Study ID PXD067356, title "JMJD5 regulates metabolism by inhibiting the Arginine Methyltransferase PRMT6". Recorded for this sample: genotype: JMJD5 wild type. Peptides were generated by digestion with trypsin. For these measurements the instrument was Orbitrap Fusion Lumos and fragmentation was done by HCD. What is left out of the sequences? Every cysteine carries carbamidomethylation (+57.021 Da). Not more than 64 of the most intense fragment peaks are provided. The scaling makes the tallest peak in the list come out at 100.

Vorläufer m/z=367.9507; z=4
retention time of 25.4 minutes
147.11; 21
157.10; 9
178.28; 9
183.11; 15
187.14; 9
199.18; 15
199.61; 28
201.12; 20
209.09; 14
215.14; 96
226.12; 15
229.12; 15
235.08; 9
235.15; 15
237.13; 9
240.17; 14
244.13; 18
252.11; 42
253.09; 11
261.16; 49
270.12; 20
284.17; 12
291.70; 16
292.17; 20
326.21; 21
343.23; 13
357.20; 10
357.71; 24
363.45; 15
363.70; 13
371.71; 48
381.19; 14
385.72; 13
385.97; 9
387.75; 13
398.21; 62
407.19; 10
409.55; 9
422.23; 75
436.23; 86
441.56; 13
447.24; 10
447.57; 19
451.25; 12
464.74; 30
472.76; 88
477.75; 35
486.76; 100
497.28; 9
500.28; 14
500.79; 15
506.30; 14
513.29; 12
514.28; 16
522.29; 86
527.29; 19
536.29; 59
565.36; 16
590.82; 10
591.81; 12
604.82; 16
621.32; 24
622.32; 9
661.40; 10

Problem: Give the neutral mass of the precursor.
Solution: 1467.774 Da, i.e. (m/z − 1.00728) × 4.

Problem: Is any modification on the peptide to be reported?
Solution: Yes, this peptide has carbamylation on the N-terminus.

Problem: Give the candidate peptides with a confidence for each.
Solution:
- (carb)-IRRLCETVHNK (prob. 0.85)

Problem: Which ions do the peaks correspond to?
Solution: 486.76 is b7^2, 436.23 is b6^2, 398.21 is y3, 536.29 is b8^2, 261.16 is y2, 371.71 is b5^2, 252.11 is internal HN, 477.75 is b7-18^2, 199.61 is y3^2, 147.11 is y1, 201.12 is internal TV, 527.29 is b8-18^2, 244.13 is y2-17, 604.82 is b9^2, 565.36 is b4-17, 291.70 is b4^2, 235.15 is b3^2, 183.11 is internal TV-18, 363.45 is p-18^4, 381.19 is y3-17, 363.70 is p-17^4, 441.56 is b10^3, 497.28 is y4, 237.13 is internal VH, 157.10 is b1

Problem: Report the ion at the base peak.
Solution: m/z 486.76 = b7^2; the first 7 residues (IRRLCET), charge 2+.

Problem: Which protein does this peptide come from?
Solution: Wings apart-like protein homolog (WAPL, Q7Z5K2, Homo sapiens), residues 772 to 782 (not unique: other genes encoding it, 1).

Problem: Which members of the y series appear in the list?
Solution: y1, y2, y3 and y4.

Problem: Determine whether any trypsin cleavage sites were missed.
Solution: The number of missed sites is 2: after R2 and R3.